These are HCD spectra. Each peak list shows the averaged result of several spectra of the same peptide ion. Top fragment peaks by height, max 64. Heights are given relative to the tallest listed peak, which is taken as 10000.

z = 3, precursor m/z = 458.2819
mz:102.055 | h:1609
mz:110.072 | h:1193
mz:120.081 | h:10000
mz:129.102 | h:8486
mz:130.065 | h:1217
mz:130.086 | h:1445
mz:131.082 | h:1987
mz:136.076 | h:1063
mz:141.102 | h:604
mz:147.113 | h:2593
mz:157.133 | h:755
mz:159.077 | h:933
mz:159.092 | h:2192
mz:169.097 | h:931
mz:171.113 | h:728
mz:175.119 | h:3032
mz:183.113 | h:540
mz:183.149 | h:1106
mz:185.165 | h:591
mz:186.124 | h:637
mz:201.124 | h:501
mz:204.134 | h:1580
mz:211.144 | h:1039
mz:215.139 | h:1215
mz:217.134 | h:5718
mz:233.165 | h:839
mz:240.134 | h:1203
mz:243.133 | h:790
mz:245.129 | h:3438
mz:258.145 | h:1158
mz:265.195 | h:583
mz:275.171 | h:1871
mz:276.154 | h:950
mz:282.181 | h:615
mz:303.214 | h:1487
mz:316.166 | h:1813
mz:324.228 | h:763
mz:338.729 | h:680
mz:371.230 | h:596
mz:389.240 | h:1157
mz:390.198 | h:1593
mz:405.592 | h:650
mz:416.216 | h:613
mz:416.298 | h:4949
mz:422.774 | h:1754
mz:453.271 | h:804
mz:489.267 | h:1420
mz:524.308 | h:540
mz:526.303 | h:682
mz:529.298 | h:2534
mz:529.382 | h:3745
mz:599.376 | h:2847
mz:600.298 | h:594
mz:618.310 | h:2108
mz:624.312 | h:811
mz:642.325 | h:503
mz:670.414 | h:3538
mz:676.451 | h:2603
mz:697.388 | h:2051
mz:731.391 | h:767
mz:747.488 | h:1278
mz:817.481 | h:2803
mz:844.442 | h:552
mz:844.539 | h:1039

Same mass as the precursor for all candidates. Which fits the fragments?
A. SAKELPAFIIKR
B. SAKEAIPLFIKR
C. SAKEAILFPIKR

Choice A (SAKELPAFIIKR). Series b and y, matched ions: 14 for A, 9 for B and 5 for C.

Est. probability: 0.99
Marked peaks: 120.081: imm(F) | 416.298: y3 | 529.382: y4 | 175.119: y1 | 599.376: y10-NH3++ | 676.451: y5 | 529.298: b5 | 697.388: b7 | 131.082: a2 | 316.166: PAF internal | 422.774: y7++ | 102.055: imm(E) | 303.214: y2 | 747.488: y6 | 844.539: y7 | 159.077: b2 | 338.729: y5++ | 405.592: y10+++ | 282.181: LPA internal | 416.216: b4 | 371.230: KEL internal | 265.195: y4++